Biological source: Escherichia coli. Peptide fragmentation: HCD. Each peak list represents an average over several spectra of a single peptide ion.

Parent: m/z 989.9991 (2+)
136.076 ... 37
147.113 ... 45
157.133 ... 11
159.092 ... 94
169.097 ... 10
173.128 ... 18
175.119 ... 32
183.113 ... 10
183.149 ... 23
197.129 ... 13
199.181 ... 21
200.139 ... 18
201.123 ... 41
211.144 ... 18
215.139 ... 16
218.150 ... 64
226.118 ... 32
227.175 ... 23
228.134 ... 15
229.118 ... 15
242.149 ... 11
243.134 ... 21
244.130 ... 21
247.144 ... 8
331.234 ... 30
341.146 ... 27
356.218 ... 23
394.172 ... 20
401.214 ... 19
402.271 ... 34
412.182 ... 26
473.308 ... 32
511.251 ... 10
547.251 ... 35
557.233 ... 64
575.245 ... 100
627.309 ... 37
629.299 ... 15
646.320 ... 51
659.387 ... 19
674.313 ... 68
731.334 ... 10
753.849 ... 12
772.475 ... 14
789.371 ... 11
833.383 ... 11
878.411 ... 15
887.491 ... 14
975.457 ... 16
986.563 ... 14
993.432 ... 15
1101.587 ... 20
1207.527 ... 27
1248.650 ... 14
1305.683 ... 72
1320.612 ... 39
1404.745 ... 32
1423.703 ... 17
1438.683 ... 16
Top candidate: Q[Gln->pyro-Glu]GDKYVGFDVDLWAAIAK
Match confidence: secure
Modified residues: cyclisation to pyroglutamate on Q1
Elemental formula: C93H135N21O27
Calculated mass: 1977.9836 Da
Explained intensity: 70%
Taxon: Escherichia coli
Annotation: immonium Y (136.076), y1+ (147.113), immonium W (159.092), y2-H2O+ (200.139), y2-NH3+ (201.123), y2+ (218.150), internal DL (229.118), internal DK (244.130), y3+ (331.234), b4-H2O+ (394.172), y4+ (402.271), b4+ (412.182), y5+ (473.308), a5+ (547.251), b5-H2O+ (557.233), b5+ (575.245), a6+ (646.320), y6+ (659.387), b6+ (674.313), b7+ (731.334), b13++ (753.849), y7+ (772.475), b14++ (789.371), b8+ (878.411), y8+ (887.491), y9+ (986.563), b9+ (993.432), y10+ (1101.587), b11+ (1207.527), y11+ (1248.650), y12+ (1305.683), b12+ (1320.612), y13+ (1404.745)